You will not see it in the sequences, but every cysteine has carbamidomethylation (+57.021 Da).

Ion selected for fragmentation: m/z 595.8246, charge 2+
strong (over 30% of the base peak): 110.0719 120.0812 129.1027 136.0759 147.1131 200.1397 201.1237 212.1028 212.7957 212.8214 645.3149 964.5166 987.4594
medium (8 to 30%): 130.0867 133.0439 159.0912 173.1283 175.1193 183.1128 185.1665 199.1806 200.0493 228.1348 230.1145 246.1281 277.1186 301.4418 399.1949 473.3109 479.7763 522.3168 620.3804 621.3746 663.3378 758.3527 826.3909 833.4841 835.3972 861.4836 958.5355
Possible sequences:
- LNDDLFVQVK, probability 75%
- other, probability 25%
Measured neutral mass: 1189.635 Da
What each peak is:
120.08: imm. F
129.10: y1-H2O
130.09: y1-NH3
147.11: y1
200.14: a2
228.13: b2
473.31: y4
620.38: y5

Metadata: Sampled organism(s): Danio rerio. Digestion: trypsin. Instrument = Q Exactive HF; fragmentation = HCD.